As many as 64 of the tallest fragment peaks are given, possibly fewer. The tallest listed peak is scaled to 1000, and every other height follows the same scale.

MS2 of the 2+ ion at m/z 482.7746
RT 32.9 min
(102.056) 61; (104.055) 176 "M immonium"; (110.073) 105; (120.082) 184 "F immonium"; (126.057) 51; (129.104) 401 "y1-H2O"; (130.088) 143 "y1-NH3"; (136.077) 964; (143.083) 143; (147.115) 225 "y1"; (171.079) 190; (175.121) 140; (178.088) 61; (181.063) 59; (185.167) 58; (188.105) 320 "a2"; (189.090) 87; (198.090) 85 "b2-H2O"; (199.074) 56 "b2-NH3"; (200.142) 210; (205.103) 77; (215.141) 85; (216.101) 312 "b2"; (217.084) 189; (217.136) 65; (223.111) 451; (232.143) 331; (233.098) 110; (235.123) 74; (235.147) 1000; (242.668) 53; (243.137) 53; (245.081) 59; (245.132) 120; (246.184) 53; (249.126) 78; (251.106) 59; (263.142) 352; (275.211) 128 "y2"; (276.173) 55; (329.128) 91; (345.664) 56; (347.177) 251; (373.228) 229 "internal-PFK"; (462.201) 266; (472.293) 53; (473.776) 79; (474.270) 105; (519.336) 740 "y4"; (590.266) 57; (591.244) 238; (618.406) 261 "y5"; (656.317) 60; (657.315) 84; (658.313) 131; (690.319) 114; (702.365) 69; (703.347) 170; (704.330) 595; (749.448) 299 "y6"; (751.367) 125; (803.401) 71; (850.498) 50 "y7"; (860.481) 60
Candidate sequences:
- NTMVPFKK: confident
Mods: none | Formula: C44H73N11O11S | Calculated monoisotopic mass: 963.5212 Da | Matched intensity: 31% | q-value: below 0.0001 | Protein: Peptide chain release factor 3 (prfC, A0AB35FXF5) | Residues: 186-193 | Order not fixed by the main ion series: P5-F6

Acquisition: Sample details: material: bacterial cells; medium: meat simulation medium; time: exponential growth phase. Proteolytic enzyme: trypsin. The measurements used Q Exactive HF-X as the mass spectrometer and HCD for fragmentation.